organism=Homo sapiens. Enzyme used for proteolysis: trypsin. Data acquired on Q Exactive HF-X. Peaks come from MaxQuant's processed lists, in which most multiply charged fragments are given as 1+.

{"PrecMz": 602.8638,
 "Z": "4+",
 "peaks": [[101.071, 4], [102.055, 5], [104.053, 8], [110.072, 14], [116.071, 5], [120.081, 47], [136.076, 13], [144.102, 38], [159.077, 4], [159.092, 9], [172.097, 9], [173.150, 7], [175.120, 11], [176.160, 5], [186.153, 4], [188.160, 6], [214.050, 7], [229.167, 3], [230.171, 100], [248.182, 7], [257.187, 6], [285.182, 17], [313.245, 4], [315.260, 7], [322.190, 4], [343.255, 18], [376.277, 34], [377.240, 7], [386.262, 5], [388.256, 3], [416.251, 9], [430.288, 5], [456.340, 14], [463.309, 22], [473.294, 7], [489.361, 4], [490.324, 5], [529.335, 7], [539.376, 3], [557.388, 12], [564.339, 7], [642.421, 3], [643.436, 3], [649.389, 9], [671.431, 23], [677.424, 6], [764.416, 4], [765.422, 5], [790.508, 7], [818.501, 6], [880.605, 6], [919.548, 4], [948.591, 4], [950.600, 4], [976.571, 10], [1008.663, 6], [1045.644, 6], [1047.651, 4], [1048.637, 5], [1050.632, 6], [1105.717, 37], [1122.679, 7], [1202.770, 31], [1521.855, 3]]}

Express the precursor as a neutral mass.
2407.426 Da [(m/z − 1.00728) × 4].

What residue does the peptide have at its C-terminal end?
Lysine (K)

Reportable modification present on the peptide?
Yes. On the peptide: a TMT 6/10/11-plex tag on the N-terminus, a TMT 6/10/11-plex tag on K14 and a TMT 6/10/11-plex tag on K15.

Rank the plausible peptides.
  (+229.16)-ILTNFTGVMPPQFK(+229.16)K(+229.16) (0.99)

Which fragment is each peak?
101.071 (imm. Q); 104.053 (imm. M); 120.081 (imm. F); 230.171 (cleaved tag); 315.260 (a1); 343.255 (b1); 376.277 (y1); 456.340 (b2); 539.376 (b3-H2O); 557.388 (b3); 643.436 (a4); 671.431 (b4); 790.508 (a5); 818.501 (b5); 880.605 (y3); 919.548 (b6); 976.571 (b7); 1008.663 (y4); 1105.717 (y5); 1202.770 (y6)

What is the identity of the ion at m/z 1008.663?
m/z 1008.663 is y4: the last 4 residues (QFKK), charge 1+.

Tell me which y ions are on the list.
y1, y3, y4, y5 and y6.